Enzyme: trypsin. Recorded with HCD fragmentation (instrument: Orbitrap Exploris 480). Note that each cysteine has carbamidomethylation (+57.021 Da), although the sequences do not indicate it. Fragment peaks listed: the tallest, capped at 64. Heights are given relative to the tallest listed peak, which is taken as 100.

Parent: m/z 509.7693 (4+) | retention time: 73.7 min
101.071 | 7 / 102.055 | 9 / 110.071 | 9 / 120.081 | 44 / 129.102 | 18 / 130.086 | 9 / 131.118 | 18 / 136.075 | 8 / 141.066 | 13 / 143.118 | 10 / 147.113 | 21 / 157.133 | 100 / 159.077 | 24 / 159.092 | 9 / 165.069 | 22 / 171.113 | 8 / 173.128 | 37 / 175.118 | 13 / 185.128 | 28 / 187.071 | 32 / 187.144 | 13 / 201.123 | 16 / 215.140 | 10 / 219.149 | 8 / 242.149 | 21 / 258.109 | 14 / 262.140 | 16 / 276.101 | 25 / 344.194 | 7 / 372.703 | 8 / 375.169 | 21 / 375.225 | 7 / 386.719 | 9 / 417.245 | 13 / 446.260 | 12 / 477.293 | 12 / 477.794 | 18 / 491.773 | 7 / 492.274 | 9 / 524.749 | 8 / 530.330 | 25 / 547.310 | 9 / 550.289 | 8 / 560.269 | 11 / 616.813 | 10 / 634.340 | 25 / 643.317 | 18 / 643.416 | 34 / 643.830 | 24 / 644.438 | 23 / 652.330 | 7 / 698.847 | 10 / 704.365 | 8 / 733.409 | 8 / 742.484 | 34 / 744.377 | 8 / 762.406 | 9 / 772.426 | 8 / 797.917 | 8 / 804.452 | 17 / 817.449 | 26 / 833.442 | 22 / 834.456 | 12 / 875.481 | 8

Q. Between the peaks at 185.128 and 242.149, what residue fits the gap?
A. That is a gap of 57.021, so it matches glycine (G) (residue mass 57.021).

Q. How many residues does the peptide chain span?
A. 20 residues in total.

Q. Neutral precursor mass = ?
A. 2035.048 Da; that is (m/z − 1.00728) times 4.

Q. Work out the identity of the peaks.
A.
- 147.113: y1
- 262.140: y2
- 375.225: y3
- 446.260: y4
- 547.310: y5
- 634.340: y6
- 733.409: y7
- 804.452: y8
- 875.481: y9
- 762.406: y14++
- 797.917: y15++
- 833.442: y16++
- 185.128: b2
- 242.149: b3
- 616.813: b12++
- 652.330: b13++
- 129.102: y1-H2O
- 130.086: y1-NH3
- 704.365: y13-NH3++
- 643.317: b13-H2O++
- 157.133: a2
- 143.118: int LG-CO
- 159.077: int GE-CO
- 171.113: int LG
- 187.071: int GE
- 258.109: int GEA
- 101.071: imm(Q)
- 102.055: imm(E)
- 110.071: imm(H)
- 120.081: imm(F)

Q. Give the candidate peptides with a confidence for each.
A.
1) ALGEAAVQHHFAAVSTALDK | high, 99%
Further peaks fit a co-eluting peptide: M(+15.99)QVILLER/2 at m/z 509.29, with y1 175.118, b2 276.101, b3 375.169, y3 417.245, y4 530.330, y5 643.416, y6 742.484